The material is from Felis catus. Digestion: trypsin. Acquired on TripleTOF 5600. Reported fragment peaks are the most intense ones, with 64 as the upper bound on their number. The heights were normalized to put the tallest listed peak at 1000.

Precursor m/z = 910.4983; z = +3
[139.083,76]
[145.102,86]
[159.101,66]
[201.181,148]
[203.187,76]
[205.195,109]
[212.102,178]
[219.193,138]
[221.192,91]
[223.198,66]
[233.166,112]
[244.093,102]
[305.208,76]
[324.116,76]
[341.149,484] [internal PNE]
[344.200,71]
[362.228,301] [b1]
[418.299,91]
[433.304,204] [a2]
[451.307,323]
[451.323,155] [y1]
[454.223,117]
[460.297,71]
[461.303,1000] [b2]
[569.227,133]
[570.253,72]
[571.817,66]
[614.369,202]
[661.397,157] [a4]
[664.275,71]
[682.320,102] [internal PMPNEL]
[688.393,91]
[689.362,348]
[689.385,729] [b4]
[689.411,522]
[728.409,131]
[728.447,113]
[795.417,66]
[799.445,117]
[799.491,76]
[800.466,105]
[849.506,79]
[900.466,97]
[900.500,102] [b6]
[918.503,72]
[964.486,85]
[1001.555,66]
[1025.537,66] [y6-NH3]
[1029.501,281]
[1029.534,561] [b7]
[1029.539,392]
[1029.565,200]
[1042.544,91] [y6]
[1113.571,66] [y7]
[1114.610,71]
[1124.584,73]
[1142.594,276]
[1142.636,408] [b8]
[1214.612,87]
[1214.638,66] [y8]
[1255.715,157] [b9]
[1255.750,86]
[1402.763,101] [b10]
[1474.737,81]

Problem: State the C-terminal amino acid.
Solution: That is lysine (K).

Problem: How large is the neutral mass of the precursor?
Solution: 2728.473 Da. Working: subtract the proton mass 1.00728 from the m/z, then multiply by 3.

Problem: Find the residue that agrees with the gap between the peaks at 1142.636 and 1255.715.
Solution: Gap: 113.079 | Match: leucine or isoleucine (L/I) | Residue mass: 113.084

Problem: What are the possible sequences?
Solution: [iTRAQ8plex]-GVPMPNELIFITANEANYK[iTRAQ8plex], very high, 99%

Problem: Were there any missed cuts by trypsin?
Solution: Zero.

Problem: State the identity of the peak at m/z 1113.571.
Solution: The peak at m/z 1113.571 is y7: the last 7 residues (ANEANYK), charge 1+.

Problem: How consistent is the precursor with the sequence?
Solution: The theoretical value, m/z 910.4979, yields a relative error of +0.4 ppm.